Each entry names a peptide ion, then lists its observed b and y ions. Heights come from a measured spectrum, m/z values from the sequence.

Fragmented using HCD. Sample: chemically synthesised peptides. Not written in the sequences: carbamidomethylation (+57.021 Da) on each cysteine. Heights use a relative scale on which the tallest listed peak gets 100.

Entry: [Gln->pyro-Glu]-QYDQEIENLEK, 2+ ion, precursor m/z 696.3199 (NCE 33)
147.1128 : 67 [y1]
275.1026 : 39 [b2]
276.1554 : 37 [y2]
389.2395 : 27 [y3]
390.1296 : 67 [b3]
503.2824 : 55 [y4]
518.1882 : 24 [b4]
632.3250 : 100 [y5]
647.2308 : 37 [b5]
745.4091 : 80 [y6]
874.4517 : 58 [y7]

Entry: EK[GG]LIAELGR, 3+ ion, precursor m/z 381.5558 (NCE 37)
175.1190 : 92 [y1]
232.1404 : 64 [y2]
345.2245 : 100 [y3]
372.1878 : 30 [b2]
456.2635 : 17 [b7++]
474.2671 : 55 [y4]
485.2718 : 33 [b3]
545.3042 : 83 [y5]
658.3882 : 11 [y6]

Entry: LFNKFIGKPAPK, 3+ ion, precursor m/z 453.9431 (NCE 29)
147.1128 : 25 [y1]
206.6314 : 12 [y4++]
244.1656 : 87 [y2]
261.1598 : 30 [b2]
315.2027 : 7 [y3]
382.2287 : 9 [b6++]
412.2554 : 97 [y4]
429.2658 : 13 [y8++]
493.3133 : 12 [y9++]
503.2976 : 40 [b4]
550.3348 : 100 [y10++]
597.3719 : 85 [y6]
623.8690 : 99 [y11++]
650.3661 : 24 [b5]
710.4559 : 43 [y7]
763.4501 : 14 [b6]
857.5244 : 69 [y8]

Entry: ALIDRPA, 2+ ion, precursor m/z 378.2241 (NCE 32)
185.1284 : 11 [b2]
187.1077 : 16 [y2]
286.1635 : 1 [y5++]
343.2088 : 28 [y3]
458.2358 : 49 [y4]
571.3198 : 100 [y5]
684.4039 : 7 [y6]

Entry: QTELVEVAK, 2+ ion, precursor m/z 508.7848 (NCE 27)
147.1128 : 19 [y1]
218.1499 : 29 [y2]
230.1135 : 14 [b2]
273.1683 : 2 [y5++]
317.2183 : 25 [y3]
329.7103 : 4 [y6++]
359.1561 : 2 [b3]
444.7555 : 2 [y8++]
446.2609 : 92 [y4]
472.2402 : 2 [b4]
545.3293 : 100 [y5]
658.4134 : 54 [y6]
787.4560 : 49 [y7]
888.5037 : 15 [y8]

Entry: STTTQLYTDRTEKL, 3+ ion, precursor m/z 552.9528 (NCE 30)
132.1019 : 10 [y1]
189.0870 : 56 [b2]
260.1969 : 19 [y2]
323.6978 : 4 [y5++]
381.2112 : 1 [y6++]
389.2395 : 3 [y3]
431.7351 : 10 [y7++]
513.2667 : 32 [y8++]
569.8088 : 39 [y9++]
633.8381 : 44 [y10++]
646.3882 : 11 [y5]
684.3619 : 69 [y11++]
734.8857 : 100 [y12++]
761.4152 : 8 [y6]
763.3783 : 4 [b13++]
785.4096 : 8 [y13++]
862.4629 : 28 [y7]
896.4360 : 3 [b8]
1025.5262 : 36 [y8]
1138.6102 : 20 [y9]
1266.6688 : 3 [y10]

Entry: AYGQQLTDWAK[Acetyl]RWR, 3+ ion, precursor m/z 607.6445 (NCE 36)
175.1190 : 10 [y1]
235.1077 : 11 [b2]
361.1983 : 5 [y2]
379.7246 : 1 [y5++]
472.7643 : 71 [y6++]
530.2778 : 5 [y7++]
580.8016 : 17 [y8++]
637.3436 : 30 [y9++]
701.3729 : 26 [y10++]
765.4022 : 9 [y11++]
793.9130 : 100 [y12++]
875.4446 : 5 [y13++]
944.5213 : 6 [y6]

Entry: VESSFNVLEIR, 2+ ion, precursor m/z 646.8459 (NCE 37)
175.1190 : 27 [y1]
229.1183 : 48 [b2]
288.2030 : 44 [y2]
316.1503 : 5 [b3]
417.2456 : 15 [y3]
530.3297 : 34 [y4]
629.3981 : 21 [y5]
743.4410 : 40 [y6]
890.5094 : 27 [y7]
977.5414 : 26 [y8]
1064.5735 : 100 [y9]
1193.6161 : 17 [y10]

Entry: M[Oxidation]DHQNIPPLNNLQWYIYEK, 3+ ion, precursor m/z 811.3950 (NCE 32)
147.1128 : 16 [y1]
276.1554 : 12 [y2]
321.6187 : 4 [b5++]
378.1607 : 8 [b6++]
400.1285 : 6 [b3]
426.6871 : 18 [b7++]
439.2187 : 33 [y3]
475.2134 : 7 [b8++]
528.1871 : 8 [b4]
552.3028 : 18 [y4]
588.7770 : 2 [b10++]
642.2300 : 40 [b5]
645.7984 : 5 [b11++]
702.3405 : 5 [b12++]
715.3661 : 20 [y5]
755.3141 : 100 [b6]
790.9090 : 2 [y12++]
839.4354 : 17 [y13++]
852.3669 : 4 [b7]
901.4454 : 20 [y6]
1029.5040 : 18 [y7]
1062.5037 : 5 [b9]
1142.5880 : 7 [y8]
1176.5466 : 2 [b10]
1256.6310 : 6 [y9]
1290.5896 : 2 [b11]
1370.6740 : 6 [y10]
1483.7579 : 1 [y11]
1580.8108 : 3 [y12]